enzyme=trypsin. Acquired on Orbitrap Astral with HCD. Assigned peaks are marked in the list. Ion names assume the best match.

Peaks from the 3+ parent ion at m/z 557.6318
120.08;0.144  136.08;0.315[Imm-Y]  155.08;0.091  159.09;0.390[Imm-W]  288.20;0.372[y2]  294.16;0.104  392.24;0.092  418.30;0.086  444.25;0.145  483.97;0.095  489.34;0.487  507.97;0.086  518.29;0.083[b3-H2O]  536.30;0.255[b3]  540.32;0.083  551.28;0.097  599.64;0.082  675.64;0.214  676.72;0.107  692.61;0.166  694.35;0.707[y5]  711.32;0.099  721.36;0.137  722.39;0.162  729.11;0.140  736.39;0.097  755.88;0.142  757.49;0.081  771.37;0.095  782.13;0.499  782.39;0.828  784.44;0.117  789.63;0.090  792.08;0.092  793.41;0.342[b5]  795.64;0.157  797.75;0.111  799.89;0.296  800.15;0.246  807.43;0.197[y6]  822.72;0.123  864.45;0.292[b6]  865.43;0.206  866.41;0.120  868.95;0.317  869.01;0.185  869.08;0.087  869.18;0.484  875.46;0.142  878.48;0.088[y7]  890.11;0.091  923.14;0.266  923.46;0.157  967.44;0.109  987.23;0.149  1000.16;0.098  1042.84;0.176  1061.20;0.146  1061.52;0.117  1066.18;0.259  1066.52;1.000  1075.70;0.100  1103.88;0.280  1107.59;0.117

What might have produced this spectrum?
[TMTpro]-SGSWAAIYQDIR - very high

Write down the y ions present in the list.
y2, y5, y6 and y7.

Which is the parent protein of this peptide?
Tyrosine-protein phosphatase non-receptor type 1 (PTPN1, P18031), residues 13 to 24.

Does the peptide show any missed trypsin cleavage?
No site was missed.

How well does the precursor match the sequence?
The error is -0.8 ppm, given a calculated m/z of 557.6322.